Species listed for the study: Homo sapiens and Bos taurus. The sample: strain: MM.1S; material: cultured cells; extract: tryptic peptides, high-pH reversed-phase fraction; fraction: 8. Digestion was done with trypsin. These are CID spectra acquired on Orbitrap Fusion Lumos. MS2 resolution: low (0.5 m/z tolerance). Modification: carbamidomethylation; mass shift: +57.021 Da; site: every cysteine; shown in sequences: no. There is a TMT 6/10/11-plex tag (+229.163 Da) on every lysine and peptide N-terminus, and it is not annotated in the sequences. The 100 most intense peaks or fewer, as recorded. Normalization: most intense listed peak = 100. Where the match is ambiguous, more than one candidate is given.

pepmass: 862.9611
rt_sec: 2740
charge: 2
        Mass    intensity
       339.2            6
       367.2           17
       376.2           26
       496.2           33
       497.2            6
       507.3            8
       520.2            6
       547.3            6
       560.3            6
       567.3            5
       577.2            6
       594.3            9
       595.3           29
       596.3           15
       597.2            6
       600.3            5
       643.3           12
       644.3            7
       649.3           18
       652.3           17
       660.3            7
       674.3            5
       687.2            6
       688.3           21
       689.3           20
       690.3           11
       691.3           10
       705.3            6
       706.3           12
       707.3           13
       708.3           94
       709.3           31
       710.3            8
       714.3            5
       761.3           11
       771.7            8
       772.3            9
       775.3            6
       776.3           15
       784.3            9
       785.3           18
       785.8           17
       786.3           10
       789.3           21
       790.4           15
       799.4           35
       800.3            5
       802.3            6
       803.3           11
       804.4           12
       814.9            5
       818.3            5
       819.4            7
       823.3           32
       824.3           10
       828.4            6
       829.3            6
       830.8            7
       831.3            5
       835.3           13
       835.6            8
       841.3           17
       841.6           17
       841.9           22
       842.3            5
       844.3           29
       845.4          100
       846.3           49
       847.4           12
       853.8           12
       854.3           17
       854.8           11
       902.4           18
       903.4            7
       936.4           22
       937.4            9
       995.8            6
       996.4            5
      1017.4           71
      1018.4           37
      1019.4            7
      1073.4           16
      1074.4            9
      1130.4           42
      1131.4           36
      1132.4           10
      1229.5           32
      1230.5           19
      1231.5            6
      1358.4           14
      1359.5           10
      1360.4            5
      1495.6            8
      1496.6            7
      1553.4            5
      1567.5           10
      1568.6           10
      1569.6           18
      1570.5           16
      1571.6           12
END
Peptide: HEVGHIDNSMK (secure)
Modified residues: only the fixed ones | Calculated mass: 1723.9081 Da | Precursor error: -0.3 ppm | Intensity explained: 44% | Bonds covered: 10 of 10 | Order taken from the database: none
Fragment ions:
mz,ion
339.2,a1
367.2,b1
376.2,y1
496.2,b2
497.2,b2 13C
507.3,y2
567.3,a3
594.3,y3
595.3,b3
596.3,b3 13C
652.3,b4
708.3,y4
709.3,y4 13C
761.3,a5
789.3,b5
823.3,y5
824.3,y5 13C
853.8,precursor-H2O++
902.4,b6
903.4,b6 13C
936.4,y6
937.4,y6 13C
1017.4,b7
1018.4,b7 13C
1073.4,y7
1074.4,y7 13C
1130.4,y8
1229.5,y9
1230.5,y9 13C
1358.4,y10
1359.5,y10 13C